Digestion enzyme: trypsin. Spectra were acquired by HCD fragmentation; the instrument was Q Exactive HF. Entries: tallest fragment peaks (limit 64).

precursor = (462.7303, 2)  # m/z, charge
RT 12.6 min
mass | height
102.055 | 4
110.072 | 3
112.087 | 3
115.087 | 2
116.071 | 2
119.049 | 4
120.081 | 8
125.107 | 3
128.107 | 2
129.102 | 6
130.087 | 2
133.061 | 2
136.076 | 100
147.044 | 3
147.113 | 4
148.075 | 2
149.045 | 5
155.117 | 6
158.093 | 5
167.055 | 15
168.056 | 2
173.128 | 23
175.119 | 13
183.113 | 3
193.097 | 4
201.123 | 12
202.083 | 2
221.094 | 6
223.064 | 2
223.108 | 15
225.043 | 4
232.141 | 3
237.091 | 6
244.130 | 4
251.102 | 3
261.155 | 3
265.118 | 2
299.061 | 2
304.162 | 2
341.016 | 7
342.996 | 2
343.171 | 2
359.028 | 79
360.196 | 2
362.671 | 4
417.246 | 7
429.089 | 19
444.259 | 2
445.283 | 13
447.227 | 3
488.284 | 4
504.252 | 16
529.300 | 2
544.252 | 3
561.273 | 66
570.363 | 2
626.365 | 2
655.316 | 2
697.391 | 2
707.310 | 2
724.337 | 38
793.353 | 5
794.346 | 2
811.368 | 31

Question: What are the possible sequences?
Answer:
  LSYGGSQGR: 99%

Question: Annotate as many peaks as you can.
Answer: 112.087 [immonium R-NH3], 136.076 [immonium Y], 158.093 [y1-NH3], 173.128 [a2], 175.119 [y1], 183.113 [b2-H2O], 193.097 [internal YG-CO], 201.123 [b2], 202.083 [internal GGS], 221.094 [internal YG], 223.108 [internal SY-CO], 232.141 [y2], 251.102 [internal SY], 343.171 [y3-NH3], 360.196 [y3], 362.671 [y7++], 447.227 [y4], 504.252 [y5], 544.252 [y6-NH3], 561.273 [y6], 707.310 [y7-NH3], 724.337 [y7], 793.353 [y8-H2O], 794.346 [y8-NH3], 811.368 [y8]